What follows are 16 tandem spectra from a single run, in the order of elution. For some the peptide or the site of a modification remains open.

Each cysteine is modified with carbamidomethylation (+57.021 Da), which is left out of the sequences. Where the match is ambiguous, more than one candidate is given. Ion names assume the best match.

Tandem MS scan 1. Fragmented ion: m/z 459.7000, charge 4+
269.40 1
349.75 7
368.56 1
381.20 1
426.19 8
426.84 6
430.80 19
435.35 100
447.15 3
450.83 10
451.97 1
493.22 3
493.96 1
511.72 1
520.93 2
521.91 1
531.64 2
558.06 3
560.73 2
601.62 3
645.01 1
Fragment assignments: y5 2+ at 349.75, y8 2+ +ASE at 493.22, y9 2+ +E at 558.06, y10 2+ +S at 601.62, y13 3+ +HS[Phospho]S at 531.64, b7 2+ or b11 3+ at 426.19, precursor-H3PO4 4+ at 435.35
Rank 1: RSHS[Phospho]SSEASEHRETR (0.55) or RSHSS[Phospho]SEASEHRETR (0.20) or RS[Phospho]HSSSEASEHRETR (0.15) or RSHSSS[Phospho]EASEHRETR (0.05)
Localization is not certain.
Species: Mus musculus

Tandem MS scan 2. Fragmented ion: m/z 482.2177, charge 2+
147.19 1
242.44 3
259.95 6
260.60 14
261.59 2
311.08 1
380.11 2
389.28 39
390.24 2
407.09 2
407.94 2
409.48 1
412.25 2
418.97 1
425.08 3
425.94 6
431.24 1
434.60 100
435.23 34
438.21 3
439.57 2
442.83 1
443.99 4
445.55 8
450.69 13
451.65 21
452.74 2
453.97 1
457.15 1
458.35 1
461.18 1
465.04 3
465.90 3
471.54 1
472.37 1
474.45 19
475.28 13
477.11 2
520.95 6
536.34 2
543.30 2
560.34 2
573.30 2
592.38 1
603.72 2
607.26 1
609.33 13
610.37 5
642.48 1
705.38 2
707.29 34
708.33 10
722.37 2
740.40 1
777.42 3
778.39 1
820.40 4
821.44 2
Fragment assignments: nothing assigned
Rank 1: no confident match

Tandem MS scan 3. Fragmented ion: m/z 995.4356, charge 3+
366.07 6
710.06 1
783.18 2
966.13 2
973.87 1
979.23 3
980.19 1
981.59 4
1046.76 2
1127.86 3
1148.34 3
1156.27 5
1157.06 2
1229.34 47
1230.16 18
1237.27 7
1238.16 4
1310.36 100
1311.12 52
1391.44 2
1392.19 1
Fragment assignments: nothing assigned
Rank 1: unidentified

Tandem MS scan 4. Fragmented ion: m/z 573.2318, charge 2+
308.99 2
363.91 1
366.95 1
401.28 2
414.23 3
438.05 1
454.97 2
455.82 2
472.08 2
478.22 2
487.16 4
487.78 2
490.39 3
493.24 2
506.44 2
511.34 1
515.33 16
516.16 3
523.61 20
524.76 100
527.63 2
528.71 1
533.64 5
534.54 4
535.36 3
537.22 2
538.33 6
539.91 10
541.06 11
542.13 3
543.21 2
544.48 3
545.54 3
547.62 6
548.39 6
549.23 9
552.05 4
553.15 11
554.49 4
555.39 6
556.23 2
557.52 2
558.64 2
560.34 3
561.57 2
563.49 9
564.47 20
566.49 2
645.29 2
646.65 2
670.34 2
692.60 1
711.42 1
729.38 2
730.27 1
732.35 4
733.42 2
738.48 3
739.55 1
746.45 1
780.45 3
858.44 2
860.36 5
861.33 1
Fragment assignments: y4 at 478.22, y6 +SS[Phospho] at 732.35, y8 +GA at 860.36, b5 at 414.23, precursor-H2O 2+ at 564.47, y6 M+1 at 733.42, y8 M+1 at 861.33
Rank 1: GDLGASS[Phospho]PSM[Oxidation]K (0.55) or GDLGASSPS[Phospho]M[Oxidation]K (0.05)
Localization is not certain.

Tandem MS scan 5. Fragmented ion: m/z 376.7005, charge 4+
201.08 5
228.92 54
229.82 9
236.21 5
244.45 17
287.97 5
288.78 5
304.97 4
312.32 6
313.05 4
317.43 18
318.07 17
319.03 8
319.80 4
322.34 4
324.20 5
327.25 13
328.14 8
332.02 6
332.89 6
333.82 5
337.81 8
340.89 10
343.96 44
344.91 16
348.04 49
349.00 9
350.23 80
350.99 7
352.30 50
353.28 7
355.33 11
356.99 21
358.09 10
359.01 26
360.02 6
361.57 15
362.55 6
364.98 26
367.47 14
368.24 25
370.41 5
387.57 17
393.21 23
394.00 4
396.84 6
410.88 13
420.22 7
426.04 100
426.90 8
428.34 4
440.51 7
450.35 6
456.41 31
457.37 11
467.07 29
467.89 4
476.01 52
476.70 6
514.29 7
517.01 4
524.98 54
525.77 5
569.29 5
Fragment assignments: y2 +LR at 287.97, y3 +A at 359.01, y4 +P at 456.41, y10 3+ at 426.04, b2 +DL at 228.92, b3 +D at 343.96, b8 3+ at 350.23, b8-H3PO4 2+ at 476.01, precursor-H3PO4 4+ at 352.30, y3 M+1 at 360.02, y4 M+1 at 457.37
Rank 1: DLDKPRRS[Phospho]PALR (0.30)

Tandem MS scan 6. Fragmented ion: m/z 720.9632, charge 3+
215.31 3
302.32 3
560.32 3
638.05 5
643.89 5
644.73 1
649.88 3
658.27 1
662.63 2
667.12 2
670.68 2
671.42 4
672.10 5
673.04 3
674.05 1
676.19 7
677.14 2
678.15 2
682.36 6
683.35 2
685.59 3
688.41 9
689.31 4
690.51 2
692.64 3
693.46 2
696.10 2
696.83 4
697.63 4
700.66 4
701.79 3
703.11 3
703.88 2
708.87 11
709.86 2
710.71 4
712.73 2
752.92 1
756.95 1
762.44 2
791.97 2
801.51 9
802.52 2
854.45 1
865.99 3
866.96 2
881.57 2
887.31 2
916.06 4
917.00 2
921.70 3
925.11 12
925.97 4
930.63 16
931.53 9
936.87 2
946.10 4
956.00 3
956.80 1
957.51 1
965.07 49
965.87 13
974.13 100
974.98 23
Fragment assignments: y2 +PV at 215.31, y3 +S at 302.32, y5 +EE at 560.32, y8 +PTE at 887.31, y17 2+ at 946.10, b15 2+ at 801.51, b16 2+ +E at 865.99, b17 2+ +E at 930.63, b18 2+ +S at 974.13, b17-H3PO4 2+ at 881.57, b18-H3PO4 2+ at 925.11, b18-H2O 2+ at 965.07, precursor-H3PO4 3+ at 688.41
Rank 1: AAQS[Phospho]PQQHSSGDPTEEESPV (0.70) or AAQSPQQHSS[Phospho]GDPTEEESPV (0.10) or AAQSPQQHS[Phospho]SGDPTEEESPV (0.05)
Localization is not certain.
Species: Mus musculus

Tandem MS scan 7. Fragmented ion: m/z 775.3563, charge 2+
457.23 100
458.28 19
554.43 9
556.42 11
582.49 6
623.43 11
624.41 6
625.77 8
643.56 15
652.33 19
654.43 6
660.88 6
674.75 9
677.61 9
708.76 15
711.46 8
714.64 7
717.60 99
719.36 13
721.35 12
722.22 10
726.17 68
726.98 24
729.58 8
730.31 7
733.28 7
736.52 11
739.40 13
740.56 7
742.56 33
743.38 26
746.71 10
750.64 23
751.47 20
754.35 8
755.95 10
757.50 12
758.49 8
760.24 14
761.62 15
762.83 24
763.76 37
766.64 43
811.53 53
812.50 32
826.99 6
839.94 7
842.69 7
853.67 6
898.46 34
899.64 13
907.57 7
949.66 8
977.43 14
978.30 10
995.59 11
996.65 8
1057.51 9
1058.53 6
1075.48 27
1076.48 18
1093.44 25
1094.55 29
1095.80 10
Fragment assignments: y4 at 457.23, y5 +V at 556.42, y8 +PAS at 811.53, y9 +S at 898.46, y11 +PV at 1094.55, b6 at 652.33, b7 +S at 739.40, b11 at 1093.44, y12-H3PO4 2+ at 582.49, y13-H3PO4 2+ at 625.77, b10-NH3 at 977.43, b11-H2O at 1075.48, precursor-H3PO4 2+ at 726.17, precursor-H2O 2+ at 766.64, y4 M+1 at 458.28, b7 M+1 at 740.56, y8 M+1 at 812.50, y9 M+1 at 899.64, b10-NH3 M+1 at 978.30, b11-H2O M+1 at 1076.48
Rank 1: NSSS[Phospho]PVSPASVPGQR (0.85) or NSS[Phospho]SPVSPASVPGQR (0.10)
Localization is not certain.
Modified residues: phosphorylation on S4; Species: Mus musculus

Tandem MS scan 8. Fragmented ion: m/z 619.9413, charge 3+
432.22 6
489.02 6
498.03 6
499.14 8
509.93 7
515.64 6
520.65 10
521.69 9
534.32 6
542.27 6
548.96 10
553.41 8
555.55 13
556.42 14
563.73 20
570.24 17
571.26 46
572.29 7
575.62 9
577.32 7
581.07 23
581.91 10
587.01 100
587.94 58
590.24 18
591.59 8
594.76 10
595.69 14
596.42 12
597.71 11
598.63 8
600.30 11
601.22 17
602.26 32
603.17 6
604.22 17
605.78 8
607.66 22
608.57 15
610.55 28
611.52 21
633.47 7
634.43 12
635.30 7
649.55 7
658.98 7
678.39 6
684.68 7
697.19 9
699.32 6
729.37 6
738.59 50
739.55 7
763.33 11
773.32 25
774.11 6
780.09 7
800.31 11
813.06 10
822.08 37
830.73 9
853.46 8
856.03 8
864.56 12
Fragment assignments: y4 at 542.27, y13 2+ at 822.08, b10 2+ at 590.24, b11 2+ +H at 658.98, b13 2+ or y13-H3PO4 2+ at 773.32
Rank 1: VDFLQLMM[Oxidation]NAHNNS[Phospho]K (0.25) or VDFLQLM[Oxidation]MNAHNNS[Phospho]K (0.20)
Localization is not certain.

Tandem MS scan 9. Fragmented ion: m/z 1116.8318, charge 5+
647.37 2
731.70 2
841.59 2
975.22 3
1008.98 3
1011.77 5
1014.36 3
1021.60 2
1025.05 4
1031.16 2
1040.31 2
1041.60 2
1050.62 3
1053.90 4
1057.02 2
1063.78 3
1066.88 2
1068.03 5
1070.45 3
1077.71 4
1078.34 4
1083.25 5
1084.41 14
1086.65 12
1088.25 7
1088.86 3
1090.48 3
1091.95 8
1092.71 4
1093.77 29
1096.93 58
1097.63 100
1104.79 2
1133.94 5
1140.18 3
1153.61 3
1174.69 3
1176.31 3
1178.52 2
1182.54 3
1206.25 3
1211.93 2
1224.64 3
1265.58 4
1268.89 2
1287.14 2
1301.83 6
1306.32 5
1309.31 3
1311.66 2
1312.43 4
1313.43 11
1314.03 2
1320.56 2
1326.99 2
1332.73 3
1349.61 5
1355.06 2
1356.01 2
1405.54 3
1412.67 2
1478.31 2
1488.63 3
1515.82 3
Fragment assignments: nothing assigned
Rank 1: not identified

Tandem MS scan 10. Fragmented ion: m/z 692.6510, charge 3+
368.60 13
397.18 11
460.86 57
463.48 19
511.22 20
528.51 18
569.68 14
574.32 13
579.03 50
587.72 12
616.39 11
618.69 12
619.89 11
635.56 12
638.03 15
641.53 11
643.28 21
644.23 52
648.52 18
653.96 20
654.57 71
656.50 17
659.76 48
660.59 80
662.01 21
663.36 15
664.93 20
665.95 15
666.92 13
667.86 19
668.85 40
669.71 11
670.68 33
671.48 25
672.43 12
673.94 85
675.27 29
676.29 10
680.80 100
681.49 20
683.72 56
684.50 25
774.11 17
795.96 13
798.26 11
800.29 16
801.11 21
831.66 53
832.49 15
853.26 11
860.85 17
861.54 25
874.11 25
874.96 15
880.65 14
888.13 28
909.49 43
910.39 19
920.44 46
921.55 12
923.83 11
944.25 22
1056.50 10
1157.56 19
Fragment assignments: y8 at 920.44, y8 2+ at 460.86, y13 2+ at 675.27, b4 at 397.18, b11 2+ at 528.51, b12 2+ +T at 579.03, b14 2+ +PS at 670.68, b14-H2O 2+ at 662.01, precursor-H3PO4 3+ at 659.76, y8 M+1 at 921.55
Rank 1: DPALDTNGSLATPSPS[Phospho]PEAR (0.75) or DPALDTNGSLATPS[Phospho]PSPEAR (0.15)
Localization is not certain.
Species: Mus musculus

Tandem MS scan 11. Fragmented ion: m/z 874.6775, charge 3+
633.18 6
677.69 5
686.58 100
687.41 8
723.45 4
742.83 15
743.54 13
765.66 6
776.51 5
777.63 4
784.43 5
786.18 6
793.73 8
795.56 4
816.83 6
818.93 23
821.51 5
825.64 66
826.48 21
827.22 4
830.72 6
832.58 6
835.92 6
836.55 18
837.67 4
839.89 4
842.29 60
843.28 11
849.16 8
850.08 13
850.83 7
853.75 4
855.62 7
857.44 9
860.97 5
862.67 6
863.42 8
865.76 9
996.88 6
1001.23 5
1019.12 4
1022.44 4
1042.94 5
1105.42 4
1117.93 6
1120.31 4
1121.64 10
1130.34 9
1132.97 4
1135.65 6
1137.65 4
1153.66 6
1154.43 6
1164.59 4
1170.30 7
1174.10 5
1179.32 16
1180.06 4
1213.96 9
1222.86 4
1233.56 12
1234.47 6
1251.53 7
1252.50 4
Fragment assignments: y10 at 1130.34, y13 2+ +PSG at 686.58, y14 2+ +L at 742.83, y17 2+ +SGT at 865.76, b11 at 1251.53, b22 2+ at 1179.32, b11-H2O at 1233.56, b17-H2O 2+ at 863.42, b23-NH3 2+ or b23-H2O 2+ at 1213.96, precursor-H3PO4 3+ at 842.29, b11 M+1 at 1252.50
Rank 1: TLS[Phospho]QSS[Phospho]ESGTLPSGPPGHTM[Oxidation]EVSC (0.15) or TLS[Phospho]QS[Phospho]SESGTLPSGPPGHTM[Oxidation]EVSC (0.15) or TLSQS[Phospho]S[Phospho]ESGTLPSGPPGHTM[Oxidation]EVSC (0.15) or T[Phospho]LSQSS[Phospho]ESGTLPSGPPGHTM[Oxidation]EVSC (0.05)
Localization is not certain.

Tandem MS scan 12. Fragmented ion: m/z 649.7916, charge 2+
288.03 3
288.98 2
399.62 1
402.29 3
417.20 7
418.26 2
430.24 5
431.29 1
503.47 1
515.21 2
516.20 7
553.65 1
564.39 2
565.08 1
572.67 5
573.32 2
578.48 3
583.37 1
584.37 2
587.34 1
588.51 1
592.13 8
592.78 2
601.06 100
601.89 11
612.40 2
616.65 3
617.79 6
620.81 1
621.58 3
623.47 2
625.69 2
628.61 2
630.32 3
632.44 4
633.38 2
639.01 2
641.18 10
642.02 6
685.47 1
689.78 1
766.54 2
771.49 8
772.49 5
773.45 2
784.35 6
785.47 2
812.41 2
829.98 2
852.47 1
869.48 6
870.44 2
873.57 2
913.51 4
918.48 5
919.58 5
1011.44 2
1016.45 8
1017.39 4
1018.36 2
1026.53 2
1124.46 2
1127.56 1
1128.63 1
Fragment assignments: y2 +LR at 288.03, y3 +E at 417.20, y4 +V at 516.20, y6 +S[Phospho]E at 812.41, y7 +G at 869.48, y8 +F at 1016.45, b4 at 430.24, b9 at 1011.44, y7-H3PO4 at 771.49, y8-H3PO4 at 918.48, b8-H3PO4 at 784.35, b9-H3PO4 at 913.51, b10-H3PO4 at 1026.53, a4 at 402.29, precursor-H3PO4 2+ at 601.06, y3 M+1 at 418.26, b4 M+1 at 431.29, y7-H3PO4 M+1 at 772.49, b8-H3PO4 M+1 at 785.47, y7 M+1 at 870.44, y8 M+1 at 1017.39
Rank 1: GPQFGS[Phospho]EVELR (0.98)
Modified residues: phosphorylation on S6; Species: Mus musculus

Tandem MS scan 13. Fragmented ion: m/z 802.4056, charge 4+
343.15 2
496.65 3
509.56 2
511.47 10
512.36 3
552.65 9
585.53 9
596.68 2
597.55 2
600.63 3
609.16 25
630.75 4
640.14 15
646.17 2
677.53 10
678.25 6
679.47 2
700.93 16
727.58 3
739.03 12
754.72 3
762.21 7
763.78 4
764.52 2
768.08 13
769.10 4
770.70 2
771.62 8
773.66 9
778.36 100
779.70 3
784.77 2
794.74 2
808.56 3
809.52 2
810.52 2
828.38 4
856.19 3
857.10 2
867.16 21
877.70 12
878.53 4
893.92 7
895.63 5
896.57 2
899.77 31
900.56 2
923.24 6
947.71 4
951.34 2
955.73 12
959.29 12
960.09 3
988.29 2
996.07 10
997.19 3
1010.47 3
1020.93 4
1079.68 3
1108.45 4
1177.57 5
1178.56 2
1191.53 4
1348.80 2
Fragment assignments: y5 at 511.47, y8 +PAE at 808.56, y9 +S at 895.63, y10 +D at 1010.47, y11 +S[Phospho] at 1177.57, y18 2+ at 996.07, b12 2+ at 609.16, b16 3+ at 552.65, b17 2+ +V at 877.70, b17 3+ at 585.53, b18 2+ +Y at 959.29, b27 3+ at 955.73, y11-H3PO4 at 1079.68, b7-H2O at 773.66, b21-H3PO4 3+ at 739.03, b25-H3PO4 3+ at 867.16, b18 3+ or y6 at 640.14, b6-NH3 or b19 3+ at 677.53, b22-H3PO4 3+ or y14-H2O 2+ at 768.08, precursor-H3PO4 4+ at 778.36, y5 M+1 at 512.36, y9 M+1 at 896.57, y11 M+1 at 1178.56
Rank 1: RRGPARPSLPGAPPDEVYLS[Phospho]DSPAEPAPVK (0.65) or RRGPARPSLPGAPPDEVYLSDS[Phospho]PAEPAPVK (0.30)
Localization is not certain.
Species: Mus musculus

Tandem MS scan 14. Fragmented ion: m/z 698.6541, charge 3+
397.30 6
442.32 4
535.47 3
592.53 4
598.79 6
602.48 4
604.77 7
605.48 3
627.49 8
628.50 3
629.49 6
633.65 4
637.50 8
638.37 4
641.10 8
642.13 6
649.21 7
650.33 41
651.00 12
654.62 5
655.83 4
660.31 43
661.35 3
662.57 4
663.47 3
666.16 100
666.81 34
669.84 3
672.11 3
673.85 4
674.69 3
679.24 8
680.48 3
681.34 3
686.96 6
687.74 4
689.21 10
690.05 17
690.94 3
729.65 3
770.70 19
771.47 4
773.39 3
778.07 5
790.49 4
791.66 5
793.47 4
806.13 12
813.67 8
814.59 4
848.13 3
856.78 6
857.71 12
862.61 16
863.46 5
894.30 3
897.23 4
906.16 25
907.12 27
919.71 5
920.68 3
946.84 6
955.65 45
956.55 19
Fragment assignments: y7 at 793.47, y15 2+ at 862.61, y16 2+ +S at 906.16, y17 2+ +V at 955.65, y17 3+ at 637.50, y6-NH3 at 679.24, b12-H3PO4 2+ at 602.48, b13-H3PO4 2+ at 651.00, b15-H3PO4 2+ at 778.07, y15-H3PO4 2+ or y14 2+ at 813.67, precursor-H3PO4 3+ at 666.16
Rank 1: AIVSPFHS[Phospho]PPSTPSS[Phospho]PGIR (0.70) or AIVSPFHS[Phospho]PPSTPS[Phospho]SPGIR (0.10) or AIVS[Phospho]PFHSPPSTPSS[Phospho]PGIR (0.10) or AIVSPFHSPPS[Phospho]TPSS[Phospho]PGIR (0.05)
Localization is not certain.
Species: Mus musculus

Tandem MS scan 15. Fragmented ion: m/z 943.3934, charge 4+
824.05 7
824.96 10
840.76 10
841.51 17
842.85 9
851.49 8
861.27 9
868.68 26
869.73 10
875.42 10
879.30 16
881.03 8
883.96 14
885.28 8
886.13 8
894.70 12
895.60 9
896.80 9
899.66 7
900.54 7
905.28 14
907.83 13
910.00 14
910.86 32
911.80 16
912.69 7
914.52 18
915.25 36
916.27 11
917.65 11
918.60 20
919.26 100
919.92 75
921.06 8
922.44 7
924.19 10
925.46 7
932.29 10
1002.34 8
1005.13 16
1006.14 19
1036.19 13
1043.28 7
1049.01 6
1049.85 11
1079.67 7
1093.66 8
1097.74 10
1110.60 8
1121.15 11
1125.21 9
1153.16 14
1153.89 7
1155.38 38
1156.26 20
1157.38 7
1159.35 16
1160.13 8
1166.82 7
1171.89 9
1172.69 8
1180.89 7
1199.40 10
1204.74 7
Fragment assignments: nothing assigned
Rank 1: not identified

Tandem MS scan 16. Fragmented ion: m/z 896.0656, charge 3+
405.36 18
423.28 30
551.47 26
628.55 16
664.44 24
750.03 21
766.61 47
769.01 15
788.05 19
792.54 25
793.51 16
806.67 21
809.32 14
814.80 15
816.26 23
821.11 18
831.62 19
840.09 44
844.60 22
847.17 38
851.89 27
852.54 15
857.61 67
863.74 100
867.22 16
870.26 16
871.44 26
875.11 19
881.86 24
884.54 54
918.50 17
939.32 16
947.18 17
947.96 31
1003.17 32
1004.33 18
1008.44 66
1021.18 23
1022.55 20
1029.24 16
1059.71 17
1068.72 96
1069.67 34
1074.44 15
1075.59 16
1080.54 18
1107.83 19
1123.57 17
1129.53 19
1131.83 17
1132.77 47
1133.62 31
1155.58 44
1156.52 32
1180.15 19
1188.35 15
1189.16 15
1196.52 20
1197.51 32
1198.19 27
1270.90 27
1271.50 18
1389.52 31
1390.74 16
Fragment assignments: nothing assigned
Rank 1: not identified

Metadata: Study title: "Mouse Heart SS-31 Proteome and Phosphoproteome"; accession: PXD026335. Sample source (organism): Mus musculus. Hearts ground in liquid nitrogen, lysed in 8 M urea, reduced, alkylated and trypsin-digested, then desalted on tC18. Phosphopeptides enriched by Fe-IMAC; nanoLC C18 90 min gradient on an Orbitrap Velos, top-20 CID data-dependent acquisition. Sample conditions: material: heart; extract: phosphopeptide enrichment (Fe-IMAC); method: LTQ Orbitrap Velos, CID ion trap MS/MS. Cleaved with trypsin. Fragmentation method: CID. MS2 resolution: low (0.5 m/z tolerance).